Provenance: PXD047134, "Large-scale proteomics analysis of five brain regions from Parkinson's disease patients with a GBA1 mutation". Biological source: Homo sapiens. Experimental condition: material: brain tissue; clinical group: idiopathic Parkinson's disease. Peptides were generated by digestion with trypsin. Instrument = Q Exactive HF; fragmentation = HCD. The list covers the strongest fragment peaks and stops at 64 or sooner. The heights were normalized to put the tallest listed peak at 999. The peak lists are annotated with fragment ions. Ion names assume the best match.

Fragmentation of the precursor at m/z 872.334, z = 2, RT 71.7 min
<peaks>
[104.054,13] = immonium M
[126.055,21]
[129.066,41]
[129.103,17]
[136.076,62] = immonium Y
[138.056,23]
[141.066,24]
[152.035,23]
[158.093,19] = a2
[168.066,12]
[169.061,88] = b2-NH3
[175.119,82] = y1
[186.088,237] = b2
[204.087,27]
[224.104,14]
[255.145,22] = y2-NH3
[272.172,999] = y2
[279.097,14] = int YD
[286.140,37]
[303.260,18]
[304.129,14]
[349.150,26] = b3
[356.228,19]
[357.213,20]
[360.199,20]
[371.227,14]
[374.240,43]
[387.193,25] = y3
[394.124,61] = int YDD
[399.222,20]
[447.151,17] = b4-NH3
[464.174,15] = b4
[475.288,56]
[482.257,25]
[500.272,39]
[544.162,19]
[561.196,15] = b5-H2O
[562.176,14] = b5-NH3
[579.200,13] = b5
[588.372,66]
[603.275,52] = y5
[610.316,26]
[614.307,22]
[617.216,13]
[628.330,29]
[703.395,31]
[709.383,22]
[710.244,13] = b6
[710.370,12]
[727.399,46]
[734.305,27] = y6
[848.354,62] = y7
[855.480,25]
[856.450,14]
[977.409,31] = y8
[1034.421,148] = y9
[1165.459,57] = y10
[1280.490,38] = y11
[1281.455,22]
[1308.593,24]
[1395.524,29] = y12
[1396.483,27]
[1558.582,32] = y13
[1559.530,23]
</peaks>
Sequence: GQYDDMGENMTDDPR
Probability: 0.99
Modifications: none; Chemical formula: C68H102N20O30S2; Calculated mass: 1742.6512 Da; Explained intensity: 70%; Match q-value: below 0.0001; Protein: Protein piccolo (PCLO, Q9Y6V0); Species: Homo sapiens